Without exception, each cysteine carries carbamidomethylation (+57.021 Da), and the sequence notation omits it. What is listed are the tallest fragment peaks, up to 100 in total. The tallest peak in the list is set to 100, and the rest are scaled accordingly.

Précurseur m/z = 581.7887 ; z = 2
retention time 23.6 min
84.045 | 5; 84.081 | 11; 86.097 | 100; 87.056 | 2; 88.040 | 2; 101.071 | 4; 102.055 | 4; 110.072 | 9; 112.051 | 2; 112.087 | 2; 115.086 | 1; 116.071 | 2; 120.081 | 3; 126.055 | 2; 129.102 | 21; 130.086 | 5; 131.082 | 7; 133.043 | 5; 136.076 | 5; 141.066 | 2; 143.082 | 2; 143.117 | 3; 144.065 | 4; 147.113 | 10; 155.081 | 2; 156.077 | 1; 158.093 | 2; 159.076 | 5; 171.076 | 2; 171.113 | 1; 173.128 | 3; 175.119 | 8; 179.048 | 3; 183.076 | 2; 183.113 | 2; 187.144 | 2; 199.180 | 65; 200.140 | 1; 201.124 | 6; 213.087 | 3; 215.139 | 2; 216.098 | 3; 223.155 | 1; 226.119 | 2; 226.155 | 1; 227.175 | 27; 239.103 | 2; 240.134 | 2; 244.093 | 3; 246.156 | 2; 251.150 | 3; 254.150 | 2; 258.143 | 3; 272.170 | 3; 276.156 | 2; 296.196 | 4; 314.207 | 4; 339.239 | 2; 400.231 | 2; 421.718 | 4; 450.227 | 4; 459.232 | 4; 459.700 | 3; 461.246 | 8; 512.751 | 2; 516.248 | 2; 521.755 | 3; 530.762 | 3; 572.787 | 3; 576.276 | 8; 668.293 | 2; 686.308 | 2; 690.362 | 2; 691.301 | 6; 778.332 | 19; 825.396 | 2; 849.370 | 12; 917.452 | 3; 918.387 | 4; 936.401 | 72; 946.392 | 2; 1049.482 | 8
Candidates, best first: {"ILSASDDNTAR": "99%"}
Modified residues: none
Formula: C46H79N15O20
Bond coverage: 9 of 10
Organism: Giardia intestinalis
Neutral mass: 1161.563 Da
Termini: one end was not made by the enzyme
Annotation: 86.097: immonium L/I | 87.056: immonium N | 88.040: immonium D | 112.087: immonium R-NH3 | 131.082: int SA-CO | 141.066: int SA-H2O | 158.093: y1-NH3 | 159.076: int SA | 173.128: int LS-CO | 175.119: y1 | 183.113: int LS-H2O | 199.180: a2 | 201.124: int LS | 216.098: int NT | 227.175: b2 | 246.156: y2 | 296.196: b3-H2O | 314.207: b3 | 459.700: y9-H2O^2 | 461.246: y4 | 572.787: precursor-H2O^2 | 576.276: y5 | 691.301: y6 | 778.332: y7 | 849.370: y8 | 918.387: y9-H2O | 936.401: y9 | 1049.482: y10

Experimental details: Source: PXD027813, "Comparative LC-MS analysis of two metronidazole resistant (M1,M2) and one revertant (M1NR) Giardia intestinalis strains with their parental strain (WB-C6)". The material is from Giardia lamblia ATCC 50803. Sample conditions: material: trophozoite cells; medium: TYI-S-33; strain: WB-C6; genotype: parental, metronidazole sensitive. Protease: trypsin. Acquired on Q Exactive Plus with HCD.